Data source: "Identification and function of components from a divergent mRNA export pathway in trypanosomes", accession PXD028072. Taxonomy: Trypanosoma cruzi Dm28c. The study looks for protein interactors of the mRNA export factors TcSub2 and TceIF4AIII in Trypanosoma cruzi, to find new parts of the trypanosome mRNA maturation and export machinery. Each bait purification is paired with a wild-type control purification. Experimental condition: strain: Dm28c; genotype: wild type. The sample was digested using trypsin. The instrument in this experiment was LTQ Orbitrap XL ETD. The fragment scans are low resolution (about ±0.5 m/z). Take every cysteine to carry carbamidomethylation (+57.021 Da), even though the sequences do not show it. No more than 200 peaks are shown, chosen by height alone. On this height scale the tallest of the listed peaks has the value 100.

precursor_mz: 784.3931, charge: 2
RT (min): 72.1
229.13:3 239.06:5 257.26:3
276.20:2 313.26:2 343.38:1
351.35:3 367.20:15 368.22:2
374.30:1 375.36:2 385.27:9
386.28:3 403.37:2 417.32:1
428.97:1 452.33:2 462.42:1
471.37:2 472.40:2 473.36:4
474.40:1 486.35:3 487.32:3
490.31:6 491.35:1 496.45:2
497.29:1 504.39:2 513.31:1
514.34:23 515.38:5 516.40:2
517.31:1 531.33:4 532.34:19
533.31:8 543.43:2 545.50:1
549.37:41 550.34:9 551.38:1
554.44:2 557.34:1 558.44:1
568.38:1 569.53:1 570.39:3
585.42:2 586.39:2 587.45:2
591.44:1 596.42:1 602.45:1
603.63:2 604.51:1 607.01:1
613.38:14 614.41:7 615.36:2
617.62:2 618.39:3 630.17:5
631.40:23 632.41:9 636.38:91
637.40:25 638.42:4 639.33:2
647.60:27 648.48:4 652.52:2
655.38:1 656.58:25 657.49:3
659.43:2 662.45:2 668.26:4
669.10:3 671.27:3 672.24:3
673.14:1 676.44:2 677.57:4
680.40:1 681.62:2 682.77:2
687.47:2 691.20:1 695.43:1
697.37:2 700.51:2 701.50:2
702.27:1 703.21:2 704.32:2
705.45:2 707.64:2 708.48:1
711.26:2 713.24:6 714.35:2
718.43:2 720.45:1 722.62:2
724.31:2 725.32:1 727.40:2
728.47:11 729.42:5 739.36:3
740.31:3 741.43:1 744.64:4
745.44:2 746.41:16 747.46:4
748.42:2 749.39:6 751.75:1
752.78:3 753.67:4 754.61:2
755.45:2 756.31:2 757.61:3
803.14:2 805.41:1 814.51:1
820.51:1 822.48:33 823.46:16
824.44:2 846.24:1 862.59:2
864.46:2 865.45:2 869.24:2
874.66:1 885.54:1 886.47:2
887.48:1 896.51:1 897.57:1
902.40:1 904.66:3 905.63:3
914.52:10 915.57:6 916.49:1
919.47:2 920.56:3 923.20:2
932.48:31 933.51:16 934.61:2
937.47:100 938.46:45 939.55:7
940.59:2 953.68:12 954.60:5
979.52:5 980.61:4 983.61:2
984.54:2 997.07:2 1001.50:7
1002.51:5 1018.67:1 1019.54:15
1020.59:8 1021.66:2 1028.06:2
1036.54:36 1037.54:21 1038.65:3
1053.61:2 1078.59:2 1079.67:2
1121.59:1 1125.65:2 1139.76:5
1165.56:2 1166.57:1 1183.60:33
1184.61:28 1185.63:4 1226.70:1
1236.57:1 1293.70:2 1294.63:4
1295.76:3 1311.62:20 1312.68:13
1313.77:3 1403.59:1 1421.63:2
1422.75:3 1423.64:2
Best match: [Acetyl]-TIQFVDWSPTGFK [uncertain, 40%]
Precursor neutral mass: 1566.772 Da
Explained peaks:
351.35,y3
452.33,y4
549.37,y5
636.38,y6
822.48,y7
937.47,y8
1036.54,y9
1183.60,y10
1311.62,y11
656.58,y11^2
257.26,b2
385.27,b3
532.34,b4
631.40,b5
746.41,b6
932.48,b7
1019.54,b8
1421.63,b12
276.20,y2-18
531.33,y5-18
618.39,y6-18
919.47,y8-18
1294.63,y11-17
647.60,y11-18^2
367.20,b3-18
514.34,b4-18
613.38,b5-18
728.47,b6-18
914.52,b7-18
1001.50,b8-18
229.13,a2
386.28,b3 13C
533.31,b4 13C
550.34,y5 13C
632.41,b5 13C
637.40,y6 13C
747.46,b6 13C
823.46,y7 13C
933.51,b7 13C
938.46,y8 13C
1020.59,b8 13C
1037.54,y9 13C
1184.61,y10 13C
1295.76,y11-17 13C
1312.68,y11 13C